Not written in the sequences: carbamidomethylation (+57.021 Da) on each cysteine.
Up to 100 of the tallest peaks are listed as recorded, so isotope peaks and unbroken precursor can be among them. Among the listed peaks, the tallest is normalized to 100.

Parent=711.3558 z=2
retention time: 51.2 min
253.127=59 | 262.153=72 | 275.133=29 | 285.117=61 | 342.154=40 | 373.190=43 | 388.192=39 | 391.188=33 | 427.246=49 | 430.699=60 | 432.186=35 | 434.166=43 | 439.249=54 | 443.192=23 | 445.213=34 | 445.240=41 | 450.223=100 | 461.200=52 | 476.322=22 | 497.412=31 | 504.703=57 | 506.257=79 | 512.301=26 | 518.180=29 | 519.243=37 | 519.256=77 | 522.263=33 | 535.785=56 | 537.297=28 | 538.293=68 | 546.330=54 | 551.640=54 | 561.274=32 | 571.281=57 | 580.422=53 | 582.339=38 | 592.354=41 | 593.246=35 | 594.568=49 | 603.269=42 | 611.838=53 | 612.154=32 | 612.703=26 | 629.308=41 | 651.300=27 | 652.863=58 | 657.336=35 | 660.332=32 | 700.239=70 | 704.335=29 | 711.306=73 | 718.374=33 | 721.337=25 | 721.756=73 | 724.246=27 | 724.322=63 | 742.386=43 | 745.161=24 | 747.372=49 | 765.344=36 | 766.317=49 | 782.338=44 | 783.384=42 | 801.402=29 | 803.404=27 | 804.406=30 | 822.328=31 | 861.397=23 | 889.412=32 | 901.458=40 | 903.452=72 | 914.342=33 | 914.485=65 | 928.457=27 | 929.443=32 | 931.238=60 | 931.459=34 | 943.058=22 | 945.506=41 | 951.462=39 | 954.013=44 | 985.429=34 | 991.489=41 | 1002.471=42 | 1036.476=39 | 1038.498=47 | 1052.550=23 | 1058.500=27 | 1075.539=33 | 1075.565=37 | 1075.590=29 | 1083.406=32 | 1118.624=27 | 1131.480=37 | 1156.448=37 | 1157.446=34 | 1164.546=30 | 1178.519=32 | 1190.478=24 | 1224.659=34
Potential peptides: {"ALYPSSVGQPFQGA": 0.60}
Observed mass: 1420.697 Da
Ions assigned:
m/z 275.13: y3
m/z 445.24: b4
m/z 519.26: y5
m/z 704.34: y7
m/z 718.37: b7
m/z 803.40: y8
m/z 903.45: b9

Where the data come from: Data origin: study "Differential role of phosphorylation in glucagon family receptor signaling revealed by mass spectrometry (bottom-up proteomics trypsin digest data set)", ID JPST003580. This one is from Homo sapiens. The sample: strain: FreeStyle 293-F; material: cells; treatment: glucagon (1-29); dose: 1 µM; time: 10 min. Digestion protease: trypsin.